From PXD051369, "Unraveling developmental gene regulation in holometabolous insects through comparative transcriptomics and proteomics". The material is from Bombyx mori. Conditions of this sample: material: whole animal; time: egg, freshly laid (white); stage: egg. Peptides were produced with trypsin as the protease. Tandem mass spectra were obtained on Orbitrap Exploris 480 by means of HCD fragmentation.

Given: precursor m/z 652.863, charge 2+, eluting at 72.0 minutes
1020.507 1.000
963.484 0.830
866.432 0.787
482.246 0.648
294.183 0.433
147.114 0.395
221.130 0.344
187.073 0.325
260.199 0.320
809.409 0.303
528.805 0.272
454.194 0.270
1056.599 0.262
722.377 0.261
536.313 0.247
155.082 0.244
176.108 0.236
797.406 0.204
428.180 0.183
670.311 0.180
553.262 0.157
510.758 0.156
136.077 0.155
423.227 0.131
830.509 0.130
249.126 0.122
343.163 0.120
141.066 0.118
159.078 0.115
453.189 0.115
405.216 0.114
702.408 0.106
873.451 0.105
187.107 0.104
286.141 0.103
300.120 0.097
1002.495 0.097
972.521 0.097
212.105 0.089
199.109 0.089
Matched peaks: 147.114 is y1 +K, 260.199 is y2 +L, 702.408 is y6, 830.509 is y7 +K, 1056.599 is y9 +PE, 528.805 is y9^2, 249.126 is b2 +FT, 221.130 is a2
Proposed peptides:
1. FTPEKDVLDLK (confident, 99%)
Mods: none; Molecular formula: C60H97N13O19; Theoretical neutral mass: 1303.7024 Da; Share of listed intensity explained: 19%; Cleavages seen: 5 of 10; Protein: MD-2-related lipid-recognition protein 1 (732993, Q1HPS1); Location: 60-70